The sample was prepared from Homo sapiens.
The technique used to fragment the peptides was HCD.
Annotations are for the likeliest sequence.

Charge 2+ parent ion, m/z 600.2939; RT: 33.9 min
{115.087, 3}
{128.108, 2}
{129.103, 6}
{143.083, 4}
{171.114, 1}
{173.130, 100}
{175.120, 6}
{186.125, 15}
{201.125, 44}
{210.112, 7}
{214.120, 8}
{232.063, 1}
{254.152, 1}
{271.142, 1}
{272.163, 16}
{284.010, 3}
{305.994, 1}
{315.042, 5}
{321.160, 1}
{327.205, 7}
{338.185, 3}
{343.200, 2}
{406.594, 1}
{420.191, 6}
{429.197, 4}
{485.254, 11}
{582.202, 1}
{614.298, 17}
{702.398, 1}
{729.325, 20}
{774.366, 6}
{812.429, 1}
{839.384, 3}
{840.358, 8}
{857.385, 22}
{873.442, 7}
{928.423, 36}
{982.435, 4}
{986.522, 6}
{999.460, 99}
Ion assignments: {"115.087": "internal AA-28", "143.083": "internal AA", "171.114": "internal VA", "173.130": "a2", "175.120": "y1", "201.125": "b2", "254.152": "b3-18", "271.142": "internal AAQ", "272.163": "b3", "321.160": "y2-17", "338.185": "y2", "343.200": "b4", "420.191": "y6-18^2+", "429.197": "y6^2+", "485.254": "y3", "614.298": "y4", "729.325": "y5", "840.358": "y6-17", "857.385": "y6", "928.423": "y7", "982.435": "y8-17", "999.460": "y8"}
Candidate sequences:
1. TVAAQDEFYR, probability 0.99
Elemental formula: C53H78N14O18; Monoisotopic mass: 1198.5619 Da; Precursor error: +9.5 ppm; Backbone bonds with an ion: 8 of 9; Protein: Tyrosine-protein kinase CSK (CSK, P41240); Residues: 176-185; Organism: Homo sapiens; Neutral mass: 1198.573 Da; Stretches of unproven order: T1-V2